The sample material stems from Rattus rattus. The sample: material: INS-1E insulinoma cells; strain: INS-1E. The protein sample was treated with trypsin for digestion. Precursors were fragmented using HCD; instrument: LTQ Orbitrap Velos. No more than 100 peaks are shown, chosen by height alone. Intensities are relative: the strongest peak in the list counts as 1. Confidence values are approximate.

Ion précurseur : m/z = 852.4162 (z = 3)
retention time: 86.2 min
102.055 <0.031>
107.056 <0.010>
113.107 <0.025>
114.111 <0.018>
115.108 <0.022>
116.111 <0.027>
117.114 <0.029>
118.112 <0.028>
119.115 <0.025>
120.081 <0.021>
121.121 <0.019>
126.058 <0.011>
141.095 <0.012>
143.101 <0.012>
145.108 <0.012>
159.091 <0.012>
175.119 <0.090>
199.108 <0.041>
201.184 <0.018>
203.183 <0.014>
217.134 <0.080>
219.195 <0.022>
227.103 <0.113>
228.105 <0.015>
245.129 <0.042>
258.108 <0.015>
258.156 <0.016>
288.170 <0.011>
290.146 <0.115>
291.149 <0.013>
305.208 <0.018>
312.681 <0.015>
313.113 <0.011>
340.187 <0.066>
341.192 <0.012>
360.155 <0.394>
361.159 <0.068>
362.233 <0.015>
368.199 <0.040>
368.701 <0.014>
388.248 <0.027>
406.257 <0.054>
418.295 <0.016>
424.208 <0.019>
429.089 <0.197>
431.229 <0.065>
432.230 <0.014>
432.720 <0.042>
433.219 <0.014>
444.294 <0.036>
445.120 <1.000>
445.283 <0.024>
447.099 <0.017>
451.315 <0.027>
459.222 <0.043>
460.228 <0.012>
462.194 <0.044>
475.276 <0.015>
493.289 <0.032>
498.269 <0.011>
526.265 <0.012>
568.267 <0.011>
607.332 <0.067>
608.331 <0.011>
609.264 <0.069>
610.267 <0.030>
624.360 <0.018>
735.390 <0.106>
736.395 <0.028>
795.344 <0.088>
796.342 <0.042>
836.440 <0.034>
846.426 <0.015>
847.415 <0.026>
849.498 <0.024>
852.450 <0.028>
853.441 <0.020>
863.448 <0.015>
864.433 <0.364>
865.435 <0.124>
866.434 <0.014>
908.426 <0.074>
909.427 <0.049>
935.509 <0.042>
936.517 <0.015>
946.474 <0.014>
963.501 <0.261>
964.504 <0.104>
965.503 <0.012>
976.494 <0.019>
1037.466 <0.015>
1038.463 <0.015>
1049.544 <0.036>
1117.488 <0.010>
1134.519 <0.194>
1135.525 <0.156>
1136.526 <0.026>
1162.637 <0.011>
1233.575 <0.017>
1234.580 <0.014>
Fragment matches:
- 175.119: y1
- 290.146: y2
- 462.194: y4
- 609.264: y5
- 795.344: y6
- 908.426: y7
- 1037.466: y8
- 1134.519: y9
- 1233.575: y10
- 406.257: b1
- 493.289: b2
- 607.332: b3
- 735.390: b4
- 864.433: b5
- 963.501: b6
- 1117.488: y9-NH3
- 475.276: b2-H2O
- 847.415: b5-NH3
- 946.474: b6-NH3
- 836.440: a5
- 935.509: a6
- 340.187: internal-PEL
- 360.155: internal-PFD
- 459.222: internal-VPFD
- 526.265: internal-PELW
- 102.055: imm(E)
- 159.091: imm(W)
- 305.208: tag ion
- 113.107: reporter ion
- 114.111: reporter ion
- 115.108: reporter ion
- 116.111: reporter ion
- 117.114: reporter ion
- 118.112: reporter ion
- 119.115: reporter ion
- 121.121: reporter ion
- 291.149: y2+i
- 341.192: internal-PEL+i
- 361.159: internal-PFD+i
- 460.228: internal-VPFD+i
- 608.331: b3+i
- 610.267: y5+i
- 736.395: b4+i
- 796.342: y6+i
- 865.435: b5+i
- 866.434: b5+2i
- 909.427: y7+i
- 936.517: a6+i
- 964.504: b6+i
- 965.503: b6+2i
- 1038.463: y8+i
- 1135.525: y9+i
- 1136.526: y9+2i
- 1234.580: y10+i
Call: (itraq8)-TSNQEVPFDVPELWFGDDR, firm
PTMs: an iTRAQ 8-plex tag on the N-terminus | Elemental formula: C108[13C]7H167N28[15N]O37 | Theoretical neutral mass: 2554.2283 Da | Matched intensity: 59% | Observed mass: 2554.227 Da | Residues the ladder does not order: P7-D9, G16-D17